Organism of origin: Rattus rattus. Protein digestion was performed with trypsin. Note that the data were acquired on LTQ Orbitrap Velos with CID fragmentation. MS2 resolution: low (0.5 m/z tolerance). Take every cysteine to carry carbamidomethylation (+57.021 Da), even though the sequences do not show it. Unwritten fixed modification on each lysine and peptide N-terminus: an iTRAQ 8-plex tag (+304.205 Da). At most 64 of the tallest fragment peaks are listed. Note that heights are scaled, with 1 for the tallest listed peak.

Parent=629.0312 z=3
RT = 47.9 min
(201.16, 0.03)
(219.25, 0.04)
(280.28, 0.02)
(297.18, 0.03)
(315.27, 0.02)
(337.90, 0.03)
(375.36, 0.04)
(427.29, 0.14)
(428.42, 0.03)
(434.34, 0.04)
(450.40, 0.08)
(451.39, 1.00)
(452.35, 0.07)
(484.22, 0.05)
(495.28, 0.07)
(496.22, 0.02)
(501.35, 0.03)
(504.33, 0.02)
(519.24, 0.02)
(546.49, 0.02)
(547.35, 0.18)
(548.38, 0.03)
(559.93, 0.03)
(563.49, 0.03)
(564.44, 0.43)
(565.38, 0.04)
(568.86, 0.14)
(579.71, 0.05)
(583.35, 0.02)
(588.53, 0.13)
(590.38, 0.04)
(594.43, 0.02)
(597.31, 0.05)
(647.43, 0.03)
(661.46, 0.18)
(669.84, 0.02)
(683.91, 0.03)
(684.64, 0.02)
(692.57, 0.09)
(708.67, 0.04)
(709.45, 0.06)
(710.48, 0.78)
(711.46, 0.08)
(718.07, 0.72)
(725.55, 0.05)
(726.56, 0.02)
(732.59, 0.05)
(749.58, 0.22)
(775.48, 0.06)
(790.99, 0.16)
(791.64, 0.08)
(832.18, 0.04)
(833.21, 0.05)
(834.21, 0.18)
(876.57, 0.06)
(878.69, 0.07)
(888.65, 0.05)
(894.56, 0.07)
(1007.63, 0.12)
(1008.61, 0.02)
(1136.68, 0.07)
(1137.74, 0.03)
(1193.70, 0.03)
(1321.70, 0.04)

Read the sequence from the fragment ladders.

The precursor has m/z 629.0312 and charge 3+, which gives a neutral mass of 1884.072 Da.

For the y series, read from the C-terminus and start from water plus a proton (19.018):
y1 451.39: +432.37 = K(+304.21)
y2 564.44: +113.05 = L/I
y3 692.57: +128.13 = Q
y4 749.58: +57.01 = G
y5 878.69: +129.11 = E
Beyond the last y ion, up to the whole peptide (MH+): 1006.39 = a gap of unknown composition

b series, N-terminal end first, starting from the mass of a proton (1.007):
b2 547.35: +546.34 = a gap, perhaps E + L/I, or N + Q, after taking off the terminal +304.21
b3 710.48: +163.13 = Y
b5 894.56: +184.08 = a gap, perhaps A + L/I, or P + S
b6 1007.63: +113.07 = L/I
b7 1136.68: +129.05 = E
b8 1193.70: +57.02 = G
b9 1321.70: +128.00 = Q
Last b -> MH+ - H2O (whole peptide): 545.37 = a gap, perhaps K(+304.21) + L/I

What the steps support is [546.34 Da]Y[184.08 Da]LEGQLK; they leave the rest open. L is written for L/I.

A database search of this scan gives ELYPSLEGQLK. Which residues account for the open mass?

546.34: (itraq8)-EL, 546.332 by calculation
184.08: PS, 184.085 by calculation
Total: 1884.082 Da calculated, 1884.072 Da from the precursor.

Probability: 99%
Fragment annotation: 375.36: y4++; 451.39: y1+; 452.35: y1+ isotope; 504.33: b6++; 546.49: y2-H2O+; 547.35: b2+; 548.38: b2+ isotope; 559.93: b7-H2O++; 564.44: y2+; 565.38: y2+ isotope; 568.86: b7++; 588.53: y8++ or b8-H2O++; 692.57: y3+; 710.48: b3+; 711.46: b3+ isotope; 718.07: b10++; 732.59: y4-NH3+; 749.58: y4+; 876.57: b5-H2O+; 878.69: y5+; 894.56: b5+; 1007.63: b6+; 1008.61: b6+ isotope; 1136.68: b7+; 1137.74: b7+ isotope; 1193.70: b8+; 1321.70: b9+